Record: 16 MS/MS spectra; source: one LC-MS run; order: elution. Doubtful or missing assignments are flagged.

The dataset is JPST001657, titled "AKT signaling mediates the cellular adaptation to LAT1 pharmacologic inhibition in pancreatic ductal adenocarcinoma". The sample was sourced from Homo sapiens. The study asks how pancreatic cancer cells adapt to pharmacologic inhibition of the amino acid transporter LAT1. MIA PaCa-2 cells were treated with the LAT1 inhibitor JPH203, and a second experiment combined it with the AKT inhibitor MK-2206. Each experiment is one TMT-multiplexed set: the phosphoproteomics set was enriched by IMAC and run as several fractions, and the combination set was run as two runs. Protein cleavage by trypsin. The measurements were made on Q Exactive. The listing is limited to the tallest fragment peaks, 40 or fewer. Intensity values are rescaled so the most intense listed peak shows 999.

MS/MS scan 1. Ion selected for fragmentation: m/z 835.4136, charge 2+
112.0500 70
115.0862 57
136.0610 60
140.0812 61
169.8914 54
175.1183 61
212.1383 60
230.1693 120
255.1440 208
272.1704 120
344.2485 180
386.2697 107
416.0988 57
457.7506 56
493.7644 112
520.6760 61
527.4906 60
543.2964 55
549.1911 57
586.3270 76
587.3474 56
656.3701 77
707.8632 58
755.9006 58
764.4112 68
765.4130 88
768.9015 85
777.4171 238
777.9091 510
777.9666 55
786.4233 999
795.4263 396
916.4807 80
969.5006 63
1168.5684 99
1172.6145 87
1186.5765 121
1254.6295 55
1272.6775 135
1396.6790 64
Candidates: {"(+229.16)-RSNS(+79.97)TTQVSQPR": "fairly high", "(+229.16)-RS(+79.97)NSTTQVSQPR": "very low"}
The site of the modification is ambiguous.
Taxon: Homo sapiens
Precursor neutral mass: 1668.813 Da
Stretches of unproven order: S2-N3, T5-Q7, V8-Q10
Fragment annotation for the leading candidate: {"y1": 175.1183, "whole tag": 230.1693, "y2-NH3": 255.1440, "y2": 272.1704, "b1": 386.2697, "b7-H3PO4^2": 493.7644, "b8-H3PO4^2": 543.2964, "y5": 586.3270, "b3": 587.3474, "b4-H3PO4": 656.3701, "precursor-H3PO4^2": 786.4233, "y8": 916.4807, "b9-H3PO4": 1172.6145, "y11-H3PO4": 1186.5765}

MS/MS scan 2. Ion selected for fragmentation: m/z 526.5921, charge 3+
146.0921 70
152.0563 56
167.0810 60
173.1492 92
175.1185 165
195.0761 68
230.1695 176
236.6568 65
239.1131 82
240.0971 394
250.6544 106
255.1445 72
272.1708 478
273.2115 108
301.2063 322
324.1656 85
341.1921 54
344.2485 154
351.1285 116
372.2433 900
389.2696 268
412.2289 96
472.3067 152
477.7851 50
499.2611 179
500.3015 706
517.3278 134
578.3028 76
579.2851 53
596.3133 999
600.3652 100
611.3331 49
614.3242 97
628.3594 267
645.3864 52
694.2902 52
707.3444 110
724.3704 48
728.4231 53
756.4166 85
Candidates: {"(+229.16)-AAQQQQPSAS(+79.97)PR": "high"}
Taxon: Homo sapiens
Precursor neutral mass: 1576.754 Da
Stretches of unproven order: P7-S10
Fragment annotation: {"y1": 175.1185, "whole tag": 230.1695, "y2-NH3": 255.1445, "y2": 272.1708, "a1": 273.2115, "b1": 301.2063, "y3-H3PO4": 341.1921, "a2": 344.2485, "b2": 372.2433, "y4-H3PO4": 412.2289, "a3": 472.3067, "y5-H3PO4": 499.2611, "b3": 500.3015, "y6-H3PO4": 596.3133, "a4": 600.3652, "b4-NH3": 611.3331, "b4": 628.3594, "y6": 694.2902, "y7-H3PO4": 724.3704, "a5": 728.4231, "b5": 756.4166}

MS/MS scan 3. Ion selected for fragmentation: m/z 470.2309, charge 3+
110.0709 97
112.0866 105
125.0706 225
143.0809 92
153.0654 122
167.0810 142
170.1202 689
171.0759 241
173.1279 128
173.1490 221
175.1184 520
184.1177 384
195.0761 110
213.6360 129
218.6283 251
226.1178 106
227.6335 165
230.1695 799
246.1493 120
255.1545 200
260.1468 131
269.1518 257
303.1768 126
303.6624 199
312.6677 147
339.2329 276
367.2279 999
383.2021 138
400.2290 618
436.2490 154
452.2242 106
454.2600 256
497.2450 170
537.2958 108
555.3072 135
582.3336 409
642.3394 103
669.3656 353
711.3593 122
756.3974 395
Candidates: {"(+229.16)-HSTSSLS(+79.97)PQR": "high"}
Taxon: Homo sapiens
Precursor neutral mass: 1407.671 Da
Stretches of unproven order: S5-S7
Fragment annotation: {"imm(H)": 110.0709, "imm(R-NH3)": 112.0866, "y1": 175.1184, "b1^2": 184.1177, "b2-H2O^2": 218.6283, "PQ internal": 226.1178, "b2^2": 227.6335, "whole tag": 230.1695, "b3-H2O^2": 269.1518, "y2": 303.1768, "b4-H2O^2": 312.6677, "a1": 339.2329, "b1": 367.2279, "y3-NH3": 383.2021, "y3": 400.2290, "b2-H2O": 436.2490, "b2": 454.2600, "b3-H2O": 537.2958, "b3": 555.3072, "y5-H3PO4": 582.3336, "b4": 642.3394, "y6-H3PO4": 669.3656, "b5-H2O": 711.3593, "y7-H3PO4": 756.3974}

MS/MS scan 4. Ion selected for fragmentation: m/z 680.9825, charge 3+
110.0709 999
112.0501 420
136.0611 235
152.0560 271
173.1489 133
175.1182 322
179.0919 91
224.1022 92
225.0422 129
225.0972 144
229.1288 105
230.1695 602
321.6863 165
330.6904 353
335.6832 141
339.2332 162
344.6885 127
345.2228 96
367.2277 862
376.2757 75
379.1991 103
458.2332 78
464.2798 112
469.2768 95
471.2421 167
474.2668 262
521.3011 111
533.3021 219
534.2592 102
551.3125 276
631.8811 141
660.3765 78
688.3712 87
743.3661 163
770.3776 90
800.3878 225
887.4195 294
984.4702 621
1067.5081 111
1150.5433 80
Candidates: {"(+229.16)-HPSHSTT(+79.97)PSGPGDEVAR": "medium", "(+229.16)-HPSHS(+79.97)TTPSGPGDEVAR": "very low"}
The site of the modification is ambiguous.
Taxon: Homo sapiens
Precursor neutral mass: 2039.926 Da
Fragment annotation for the leading candidate: {"imm(H)": 110.0709, "y1": 175.1182, "SH internal": 225.0972, "y2-NH3": 229.1288, "whole tag": 230.1695, "b4-H2O^2": 335.6832, "a1": 339.2332, "b4^2": 344.6885, "y3": 345.2228, "b1": 367.2277, "b5-H2O^2": 379.1991, "b2": 464.2798, "y4": 474.2668, "b3-H2O": 533.3021, "y11-H3PO4^2": 534.2592, "b3": 551.3125, "a4": 660.3765, "b4": 688.3712, "y7": 743.3661, "y8": 800.3878, "y9": 887.4195, "y10": 984.4702, "y11-H3PO4": 1067.5081}

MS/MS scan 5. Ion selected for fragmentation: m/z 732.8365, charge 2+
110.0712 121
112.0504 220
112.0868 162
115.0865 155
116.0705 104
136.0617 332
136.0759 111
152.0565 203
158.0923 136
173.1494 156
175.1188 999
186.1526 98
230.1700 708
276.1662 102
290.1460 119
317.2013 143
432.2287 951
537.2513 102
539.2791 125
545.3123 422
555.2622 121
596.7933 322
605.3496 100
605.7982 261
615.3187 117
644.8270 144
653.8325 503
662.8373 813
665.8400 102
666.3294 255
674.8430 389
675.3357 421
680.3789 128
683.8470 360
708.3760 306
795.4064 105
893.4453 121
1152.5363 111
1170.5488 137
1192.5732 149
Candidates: {"(+229.16)-SDLYSS(+79.97)GRDR": "fairly high"}
Taxon: Homo sapiens
Precursor neutral mass: 1463.658 Da
Stretches of unproven order: S6-R8
Fragment annotation: {"imm(R-NH3)": 112.0868, "imm(Y)": 136.0759, "y1-NH3": 158.0923, "y1": 175.1188, "whole tag": 230.1700, "y2": 290.1460, "b1": 317.2013, "b2": 432.2287, "b8-H3PO4^2": 539.2791, "b3": 545.3123, "b9-H3PO4^2": 596.7933, "a4": 680.3789, "precursor-H3PO4^2": 683.8470, "b4": 708.3760, "b5": 795.4064, "b9-H3PO4": 1192.5732}

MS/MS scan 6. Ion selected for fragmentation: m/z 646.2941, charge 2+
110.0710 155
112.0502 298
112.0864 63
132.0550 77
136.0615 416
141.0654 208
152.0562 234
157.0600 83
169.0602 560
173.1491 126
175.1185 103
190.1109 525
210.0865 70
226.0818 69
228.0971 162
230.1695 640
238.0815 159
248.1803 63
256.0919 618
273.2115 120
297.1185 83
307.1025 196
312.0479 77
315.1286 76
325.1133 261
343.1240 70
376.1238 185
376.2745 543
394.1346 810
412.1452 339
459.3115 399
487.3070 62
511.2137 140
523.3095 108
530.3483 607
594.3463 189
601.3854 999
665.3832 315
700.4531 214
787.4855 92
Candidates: {"(+42.01)-S(+79.97)GSSSVAAM(+15.99)K(+229.16)": "very low", "(+42.01)-SGS(+79.97)SSVAAM(+15.99)K(+229.16)": "very low", "(+42.01)-SGSSS(+79.97)VAAM(+15.99)K(+229.16)": "very low", "(+42.01)-SGSS(+79.97)SVAAM(+15.99)K(+229.16)": "very low"}
The site of the modification is ambiguous.
Taxon: Homo sapiens
Precursor neutral mass: 1290.574 Da
Fragment annotation for the leading candidate: {"b2-H3PO4": 169.0602, "whole tag": 230.1695, "b3-H3PO4": 256.0919, "b4-H3PO4": 343.1240, "y1": 376.2745, "y2-CH4SO": 459.3115, "y2": 523.3095, "y3-CH4SO": 530.3483, "y3": 594.3463, "y4-CH4SO": 601.3854, "y4": 665.3832, "y5-CH4SO": 700.4531, "y6-CH4SO": 787.4855}

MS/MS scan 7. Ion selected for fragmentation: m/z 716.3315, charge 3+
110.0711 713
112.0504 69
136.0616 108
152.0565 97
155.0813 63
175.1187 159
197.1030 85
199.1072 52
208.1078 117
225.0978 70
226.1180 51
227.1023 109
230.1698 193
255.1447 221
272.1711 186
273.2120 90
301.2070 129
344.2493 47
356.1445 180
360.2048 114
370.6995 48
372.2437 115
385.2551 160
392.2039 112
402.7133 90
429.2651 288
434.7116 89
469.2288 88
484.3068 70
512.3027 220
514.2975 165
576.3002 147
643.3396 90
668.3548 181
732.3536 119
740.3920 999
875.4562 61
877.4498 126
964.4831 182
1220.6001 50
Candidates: {"(+229.16)-AAGM(+15.99)SS(+79.97)PGAQSHPEELPR": "medium", "(+229.16)-AAGM(+15.99)S(+79.97)SPGAQSHPEELPR": "very low"}
The site of the modification is ambiguous.
Taxon: Homo sapiens
Precursor neutral mass: 2145.973 Da
Fragment annotation for the leading candidate: {"imm(H)": 110.0711, "PG internal": 155.0813, "y1": 175.1187, "SH-CO internal": 197.1030, "PE-CO internal": 199.1072, "SH internal": 225.0978, "PGA internal": 226.1180, "PE internal": 227.1023, "whole tag": 230.1698, "y2-NH3": 255.1447, "y2": 272.1711, "a1": 273.2120, "b1": 301.2070, "a2": 344.2493, "PEE internal": 356.1445, "y6^2": 370.6995, "b2": 372.2437, "y3": 385.2551, "b3": 429.2651, "PEEL internal": 469.2288, "b4-CH4SO": 512.3027, "y4": 514.2975, "b4": 576.3002, "y5": 643.3396, "b6-H3PO4": 732.3536, "y6": 740.3920, "y7": 877.4498, "y8": 964.4831, "y11": 1220.6001}

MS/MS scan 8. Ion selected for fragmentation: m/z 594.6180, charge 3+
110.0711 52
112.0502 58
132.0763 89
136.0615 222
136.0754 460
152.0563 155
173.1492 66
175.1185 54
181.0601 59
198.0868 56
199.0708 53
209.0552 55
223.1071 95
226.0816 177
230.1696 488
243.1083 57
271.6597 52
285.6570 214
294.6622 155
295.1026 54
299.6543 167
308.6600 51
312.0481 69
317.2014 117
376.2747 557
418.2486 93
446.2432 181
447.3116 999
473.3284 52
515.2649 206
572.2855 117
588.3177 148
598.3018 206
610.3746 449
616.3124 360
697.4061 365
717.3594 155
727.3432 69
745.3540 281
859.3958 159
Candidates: {"(+229.16)-SES(+79.97)TENQSYAK(+229.16)": "fairly high", "(+229.16)-SEST(+79.97)ENQSYAK(+229.16)": "very low"}
The site of the modification is ambiguous.
Taxon: Homo sapiens
Precursor neutral mass: 1780.832 Da
Stretches of unproven order: S3-Q7
Fragment annotation for the leading candidate: {"imm(Y)": 136.0754, "whole tag": 230.1696, "NQ internal": 243.1083, "b1": 317.2014, "y1": 376.2747, "a2": 418.2486, "b2": 446.2432, "y2": 447.3116, "b3-H3PO4": 515.2649, "y3": 610.3746, "b4-H3PO4": 616.3124, "y4": 697.4061, "b5-H3PO4": 745.3540, "b6-H3PO4": 859.3958}

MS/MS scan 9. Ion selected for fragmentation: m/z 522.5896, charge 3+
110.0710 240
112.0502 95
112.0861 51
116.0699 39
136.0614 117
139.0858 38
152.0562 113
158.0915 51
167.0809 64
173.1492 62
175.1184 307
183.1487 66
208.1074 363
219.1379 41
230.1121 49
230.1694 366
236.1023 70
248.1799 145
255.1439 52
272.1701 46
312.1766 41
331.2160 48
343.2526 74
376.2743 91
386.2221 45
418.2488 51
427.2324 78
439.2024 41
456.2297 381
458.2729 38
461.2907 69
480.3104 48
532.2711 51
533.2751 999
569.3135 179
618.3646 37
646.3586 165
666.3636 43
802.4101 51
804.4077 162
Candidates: {"(+229.16)-TSDISS(+79.97)PIGSHR": "fairly high", "(+229.16)-TSDIS(+79.97)SPIGSHR": "very low"}
The site of the modification is ambiguous.
Taxon: Homo sapiens
Precursor neutral mass: 1564.747 Da
Stretches of unproven order: S5-S6, G9-S10
Fragment annotation for the leading candidate: {"imm(H)": 110.0710, "imm(R-NH3)": 112.0861, "y1-NH3": 158.0915, "y1": 175.1184, "whole tag": 230.1694, "y2": 312.1766, "b1": 331.2160, "b2": 418.2488, "y4-NH3": 439.2024, "y4": 456.2297, "b3": 533.2751, "y5": 569.3135, "a4": 618.3646, "b4": 646.3586, "y6": 666.3636, "b6-H3PO4": 802.4101}

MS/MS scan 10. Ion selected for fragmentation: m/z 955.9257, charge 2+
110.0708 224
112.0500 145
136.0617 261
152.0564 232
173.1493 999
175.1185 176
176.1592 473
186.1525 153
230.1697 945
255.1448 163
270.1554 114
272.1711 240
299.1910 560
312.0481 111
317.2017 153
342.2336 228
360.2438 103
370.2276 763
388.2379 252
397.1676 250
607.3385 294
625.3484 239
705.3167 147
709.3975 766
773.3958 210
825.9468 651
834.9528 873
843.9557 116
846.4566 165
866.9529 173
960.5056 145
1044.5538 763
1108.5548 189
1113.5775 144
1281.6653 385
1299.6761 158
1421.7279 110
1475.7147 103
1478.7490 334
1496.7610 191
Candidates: {"(+229.16)-S(+79.97)APAS(+79.97)PTHPGLM(+15.99)SPR": "medium", "(+229.16)-S(+79.97)APASPTHPGLM(+15.99)S(+79.97)PR": "very low", "(+229.16)-S(+79.97)APASPT(+79.97)HPGLM(+15.99)SPR": "very low"}
The site of the modification is ambiguous.
Taxon: Homo sapiens
Precursor neutral mass: 1909.837 Da
Fragment annotation for the leading candidate: {"imm(H)": 110.0708, "y1": 175.1185, "whole tag": 230.1697, "y2-NH3": 255.1448, "y2": 272.1711, "b2-H3PO4": 370.2276, "b1": 397.1676, "b5-H3PO4": 705.3167, "y7-CH4SO": 709.3975, "y7": 773.3958, "y8-CH4SO": 846.4566, "y10-CH4SO": 1044.5538, "y10": 1108.5548}

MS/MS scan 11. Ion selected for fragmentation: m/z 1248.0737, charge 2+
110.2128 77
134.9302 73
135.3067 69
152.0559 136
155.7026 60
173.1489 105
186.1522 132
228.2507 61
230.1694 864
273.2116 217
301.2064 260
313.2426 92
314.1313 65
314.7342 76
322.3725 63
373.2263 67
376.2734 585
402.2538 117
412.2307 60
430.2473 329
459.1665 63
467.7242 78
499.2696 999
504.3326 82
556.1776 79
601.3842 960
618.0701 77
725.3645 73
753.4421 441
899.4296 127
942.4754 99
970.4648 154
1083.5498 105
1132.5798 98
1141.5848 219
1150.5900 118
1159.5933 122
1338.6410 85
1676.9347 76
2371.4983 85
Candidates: {"(+229.16)-AES(+79.97)PESSAIESTQST(+79.97)PQK(+229.16)": "medium", "(+229.16)-AES(+79.97)PESSAIESTQS(+79.97)TPQK(+229.16)": "very low", "(+229.16)-AES(+79.97)PESSAIES(+79.97)TQSTPQK(+229.16)": "very low", "(+229.16)-AES(+79.97)PESSAIEST(+79.97)QSTPQK(+229.16)": "very low"}
The site of the modification is ambiguous.
Taxon: Homo sapiens
Precursor neutral mass: 2494.133 Da
Fragment annotation for the leading candidate: {"whole tag": 230.1694, "a1": 273.2116, "b1": 301.2064, "PES internal": 314.1313, "y1": 376.2734, "a2": 402.2538, "b2": 430.2473, "b3-H3PO4": 499.2696, "y2": 504.3326, "y3": 601.3842, "b5-H3PO4": 725.3645, "b7-H3PO4": 899.4296, "b8-H3PO4": 970.4648, "b9-H3PO4": 1083.5498}

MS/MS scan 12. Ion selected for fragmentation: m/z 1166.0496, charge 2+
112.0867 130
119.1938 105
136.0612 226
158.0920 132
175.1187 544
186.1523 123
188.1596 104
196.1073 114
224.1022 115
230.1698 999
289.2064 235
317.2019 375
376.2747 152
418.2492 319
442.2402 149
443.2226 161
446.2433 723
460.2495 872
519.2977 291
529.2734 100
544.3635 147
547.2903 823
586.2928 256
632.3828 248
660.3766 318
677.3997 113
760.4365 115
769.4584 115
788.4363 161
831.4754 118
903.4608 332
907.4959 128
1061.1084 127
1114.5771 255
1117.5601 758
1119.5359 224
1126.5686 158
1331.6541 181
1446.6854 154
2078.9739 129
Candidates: {"(+229.16)-SETIQDTDTQSLVGS(+79.97)PSTR": "high"}
Taxon: Homo sapiens
Precursor neutral mass: 2330.085 Da
Stretches of unproven order: T7-D8, T9-S15, P16-T18
Fragment annotation: {"imm(R-NH3)": 112.0867, "y1-NH3": 158.0920, "y1": 175.1187, "whole tag": 230.1698, "a1": 289.2064, "b1": 317.2019, "a2": 418.2492, "y4-H2O": 442.2402, "y4-NH3": 443.2226, "b2": 446.2433, "y4": 460.2495, "a3": 519.2977, "b3": 547.2903, "y6-H3PO4": 586.2928, "a4": 632.3828, "b4": 660.3766, "a5": 760.4365, "b5": 788.4363, "b6": 903.4608, "y11-H3PO4": 1114.5771, "b8": 1119.5359}

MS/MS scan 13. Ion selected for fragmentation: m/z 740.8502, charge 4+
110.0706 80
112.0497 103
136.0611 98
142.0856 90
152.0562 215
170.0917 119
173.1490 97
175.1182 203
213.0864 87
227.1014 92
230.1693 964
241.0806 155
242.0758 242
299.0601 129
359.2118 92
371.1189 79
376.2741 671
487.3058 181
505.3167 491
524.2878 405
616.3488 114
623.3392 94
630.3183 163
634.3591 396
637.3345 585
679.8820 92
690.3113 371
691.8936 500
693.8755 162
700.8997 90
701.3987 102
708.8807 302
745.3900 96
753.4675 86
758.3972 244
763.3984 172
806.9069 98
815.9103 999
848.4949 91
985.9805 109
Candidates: {"(+229.16)-ESEDK(+229.16)PEIEDVGS(+79.97)DEEEEK(+229.16)": "high"}
Taxon: Homo sapiens
Precursor neutral mass: 2959.372 Da
Stretches of unproven order: S2-D4, P6-E7, V11-E15
Fragment annotation: {"PE internal": 227.1014, "whole tag": 230.1693, "b1": 359.2118, "y1": 376.2741, "y2-H2O": 487.3058, "y2": 505.3167, "b5^2": 524.2878, "y3-H2O": 616.3488, "y3": 634.3591, "b7^2": 637.3345, "b4": 690.3113, "b8^2": 693.8755, "y4-H2O": 745.3900, "b9^2": 758.3972, "y4": 763.3984, "b10-H2O^2": 806.9069, "b10^2": 815.9103, "b14-H3PO4^2": 985.9805}

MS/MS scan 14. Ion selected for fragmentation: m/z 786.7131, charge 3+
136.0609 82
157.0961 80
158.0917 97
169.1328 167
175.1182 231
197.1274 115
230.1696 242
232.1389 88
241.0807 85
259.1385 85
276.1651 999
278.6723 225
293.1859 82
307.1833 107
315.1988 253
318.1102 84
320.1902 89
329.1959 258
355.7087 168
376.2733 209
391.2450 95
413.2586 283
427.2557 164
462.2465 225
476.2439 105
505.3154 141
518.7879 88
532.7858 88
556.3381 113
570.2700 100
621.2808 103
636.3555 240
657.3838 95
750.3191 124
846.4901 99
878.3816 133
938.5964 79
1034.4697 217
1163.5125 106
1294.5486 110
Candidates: {"(+229.16)-RTS(+79.97)TPVIMEGVQEETDTR": "medium", "(+229.16)-RT(+79.97)STPVIMEGVQEETDTR": "very low", "(+229.16)-RTST(+79.97)PVIMEGVQEETDTR": "very low"}
The site of the modification is ambiguous.
Taxon: Homo sapiens
Precursor neutral mass: 2357.117 Da
Fragment annotation for the leading candidate: {"GV internal": 157.0961, "y1-NH3": 158.0917, "PV-CO internal": 169.1328, "y1": 175.1182, "PV internal": 197.1274, "whole tag": 230.1696, "y2-NH3": 259.1385, "y2": 276.1651, "b3-H3PO4^2": 278.6723, "MEG internal": 318.1102, "b4-H3PO4^2": 329.1959, "b6-H3PO4^2": 427.2557, "b6^2": 476.2439, "b7^2": 532.7858, "b3-H3PO4": 556.3381, "y5": 621.2808, "b4-H3PO4": 657.3838, "y6": 750.3191, "y7": 878.3816, "y9": 1034.4697, "y10": 1163.5125, "y11": 1294.5486}

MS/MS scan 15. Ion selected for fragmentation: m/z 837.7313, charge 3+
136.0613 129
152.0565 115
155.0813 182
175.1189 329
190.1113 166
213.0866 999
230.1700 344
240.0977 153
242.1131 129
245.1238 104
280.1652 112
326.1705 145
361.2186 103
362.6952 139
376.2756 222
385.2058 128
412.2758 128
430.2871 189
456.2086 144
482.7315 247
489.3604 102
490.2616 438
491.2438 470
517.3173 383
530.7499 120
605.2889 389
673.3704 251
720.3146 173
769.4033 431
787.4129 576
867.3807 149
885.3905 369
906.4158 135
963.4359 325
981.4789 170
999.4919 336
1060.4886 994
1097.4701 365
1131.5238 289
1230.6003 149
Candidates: {"(+229.16)-SISS(+79.97)SNPDLAVAPGSVDDEVSR": "medium", "(+229.16)-SISSS(+79.97)NPDLAVAPGSVDDEVSR": "very low"}
The site of the modification is ambiguous.
Taxon: Homo sapiens
Precursor neutral mass: 2510.172 Da
Fragment annotation for the leading candidate: {"PG internal": 155.0813, "y1": 175.1189, "PD internal": 213.0866, "whole tag": 230.1700, "PGS internal": 242.1131, "y2-NH3": 245.1238, "PDL internal": 326.1705, "y3": 361.2186, "b2-H2O": 412.2758, "b2": 430.2871, "PGSVD internal": 456.2086, "y4": 490.2616, "b3": 517.3173, "y10^2": 530.7499, "y5": 605.2889, "b5-H3PO4": 673.3704, "y6": 720.3146, "b6-H3PO4": 787.4129, "b6-H2O": 867.3807, "b6": 885.3905, "y8": 906.4158, "y9": 963.4359, "b8-H3PO4": 999.4919, "y10": 1060.4886, "b8": 1097.4701, "y11": 1131.5238, "y12": 1230.6003}

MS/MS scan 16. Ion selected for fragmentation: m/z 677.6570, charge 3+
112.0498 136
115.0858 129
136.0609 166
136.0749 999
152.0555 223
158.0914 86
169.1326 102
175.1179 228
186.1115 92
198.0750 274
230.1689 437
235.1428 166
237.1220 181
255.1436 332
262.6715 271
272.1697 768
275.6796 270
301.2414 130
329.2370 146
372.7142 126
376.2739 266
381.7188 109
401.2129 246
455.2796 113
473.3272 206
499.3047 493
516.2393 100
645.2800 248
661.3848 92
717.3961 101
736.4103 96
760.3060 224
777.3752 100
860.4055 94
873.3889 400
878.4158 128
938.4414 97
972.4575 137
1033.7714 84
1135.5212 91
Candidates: {"(+229.16)-VTS(+79.97)PTTYVLDEDEPR": "fairly high", "(+229.16)-VT(+79.97)SPTTYVLDEDEPR": "very low"}
The site of the modification is ambiguous.
Taxon: Homo sapiens
Precursor neutral mass: 2029.949 Da
Stretches of unproven order: T2-T6
Fragment annotation for the leading candidate: {"imm(Y)": 136.0749, "y1-NH3": 158.0914, "y1": 175.1179, "whole tag": 230.1689, "y2-NH3": 255.1436, "y2": 272.1697, "a1": 301.2414, "b1": 329.2370, "y3": 401.2129, "b3-H3PO4": 499.3047, "y4": 516.2393, "y5": 645.2800, "y6": 760.3060, "b5-H2O": 777.3752, "y7": 873.3889, "b6-H2O": 878.4158, "y8": 972.4575, "y9": 1135.5212}